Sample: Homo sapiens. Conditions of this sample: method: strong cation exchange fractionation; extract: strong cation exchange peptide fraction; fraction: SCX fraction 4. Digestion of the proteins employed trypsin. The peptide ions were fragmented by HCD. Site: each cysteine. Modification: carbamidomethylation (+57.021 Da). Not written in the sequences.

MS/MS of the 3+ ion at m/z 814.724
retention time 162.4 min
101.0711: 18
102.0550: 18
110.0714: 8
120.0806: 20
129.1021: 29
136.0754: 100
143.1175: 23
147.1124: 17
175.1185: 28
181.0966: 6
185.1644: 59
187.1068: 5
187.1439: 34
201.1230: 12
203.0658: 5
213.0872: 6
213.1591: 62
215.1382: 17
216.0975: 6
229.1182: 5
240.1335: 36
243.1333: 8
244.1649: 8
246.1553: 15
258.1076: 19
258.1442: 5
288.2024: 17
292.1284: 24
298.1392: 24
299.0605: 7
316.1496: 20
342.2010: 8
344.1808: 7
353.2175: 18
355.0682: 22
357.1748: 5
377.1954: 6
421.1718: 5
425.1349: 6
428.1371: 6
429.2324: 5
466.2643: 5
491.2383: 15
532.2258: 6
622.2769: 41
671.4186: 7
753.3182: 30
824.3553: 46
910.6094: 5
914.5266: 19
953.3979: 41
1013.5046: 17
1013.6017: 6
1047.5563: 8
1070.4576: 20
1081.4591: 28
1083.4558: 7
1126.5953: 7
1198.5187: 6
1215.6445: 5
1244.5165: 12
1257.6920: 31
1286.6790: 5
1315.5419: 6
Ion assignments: 175.1185 y1+; 246.1553 y2+; 377.1954 y3+; 491.2383 y4+; 622.2769 y5+; 753.3182 y6+; 824.3553 y7+; 953.3979 y8+; 1081.4591 y9+; 1244.5165 y10+; 213.1591 b2+; 1013.5046 b9+; 1126.5953 b10+; 532.2258 y9-H2O++; 185.1644 a2+; 201.1230 VT internal; 215.1382 EL-CO internal; 229.1182 VE internal; 243.1333 EL internal; 258.1076 QE internal; 292.1284 YQ internal; 342.2010 VEL internal; 421.1718 YQE internal; 101.0711 immonium Q; 102.0550 immonium E; 136.0754 immonium Y
Shortlist:
* LVVTQEDVELAYQEAMMNMAR at M+1 (confidence 90%)
Modifications: none; Explained intensity: 58%; Bond coverage: 13 of 20; Source protein: Selenide, water dikinase 1 (SEPHS1, P49903); Taxon: Homo sapiens; Stretches of unproven order: L1-V2, V3-E9